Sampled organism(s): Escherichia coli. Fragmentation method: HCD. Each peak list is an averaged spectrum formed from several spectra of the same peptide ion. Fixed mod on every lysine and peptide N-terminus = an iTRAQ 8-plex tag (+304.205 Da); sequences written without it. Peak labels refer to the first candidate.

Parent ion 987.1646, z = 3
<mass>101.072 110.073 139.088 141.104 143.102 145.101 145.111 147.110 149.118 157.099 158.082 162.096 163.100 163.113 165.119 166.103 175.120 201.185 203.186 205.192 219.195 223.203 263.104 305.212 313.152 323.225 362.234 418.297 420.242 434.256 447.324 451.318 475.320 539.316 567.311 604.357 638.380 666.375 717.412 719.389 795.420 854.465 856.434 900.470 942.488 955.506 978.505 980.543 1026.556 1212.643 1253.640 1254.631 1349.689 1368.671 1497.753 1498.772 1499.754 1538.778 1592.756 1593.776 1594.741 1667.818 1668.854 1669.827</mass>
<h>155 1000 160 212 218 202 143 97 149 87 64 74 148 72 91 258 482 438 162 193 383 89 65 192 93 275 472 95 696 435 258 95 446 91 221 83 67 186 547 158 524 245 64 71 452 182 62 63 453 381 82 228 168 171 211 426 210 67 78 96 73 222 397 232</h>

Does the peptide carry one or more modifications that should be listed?
No, there is none to report.

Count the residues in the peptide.
22 amino acid residues.

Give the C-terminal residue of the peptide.
R (arginine).

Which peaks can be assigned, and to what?
175.120	y1
717.412	y6
854.465	y7
955.506	y8
1026.556	y9
1212.643	y10
1349.689	y11
1592.756	y13
420.242	b1
567.311	b2
666.375	b3
795.420	b4
942.488	b5
1254.631	b8
1593.776	b11-NH3
539.316	a2
638.380	a3
313.152	int PSQ
101.072	imm(Q)
110.073	imm(H)
305.212	cleaved tag

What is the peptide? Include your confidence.
DFVEFPSQINEHWATHPQVFAR (secure)